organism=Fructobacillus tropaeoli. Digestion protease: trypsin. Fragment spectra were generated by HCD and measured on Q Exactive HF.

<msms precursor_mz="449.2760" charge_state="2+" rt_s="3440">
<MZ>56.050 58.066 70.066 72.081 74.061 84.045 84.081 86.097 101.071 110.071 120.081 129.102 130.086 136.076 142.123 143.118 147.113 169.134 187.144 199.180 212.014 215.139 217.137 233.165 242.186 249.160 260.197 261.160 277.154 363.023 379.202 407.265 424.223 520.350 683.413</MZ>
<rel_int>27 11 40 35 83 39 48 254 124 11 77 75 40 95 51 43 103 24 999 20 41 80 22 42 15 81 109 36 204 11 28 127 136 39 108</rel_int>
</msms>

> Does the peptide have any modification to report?
None.

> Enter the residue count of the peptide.
Residue count: 7.

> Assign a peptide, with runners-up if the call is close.
#1 TIYLFLK 99%

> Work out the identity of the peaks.
147.113 is y(1), 260.197 is y(2), 407.265 is y(3), 520.350 is y(4), 683.413 is y(5), 215.139 is b(2), 129.102 is y(1)-H2O, 130.086 is y(1)-NH3, 242.186 is y(2)-H2O, 74.061 is a(1), 187.144 is a(2), 233.165 is internal LF-CO, 249.160 is internal IY-CO, 261.160 is internal LF, 277.154 is internal IY, 424.223 is internal YLF, 84.081 is immonium K-NH3, 86.097 is immonium L/I, 120.081 is immonium F, 136.076 is immonium Y

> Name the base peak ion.
m/z 187.144 is assigned as a(2), that is, the first 2 residues (TI), charge 1+, minus CO.

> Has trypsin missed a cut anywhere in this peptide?
No, none.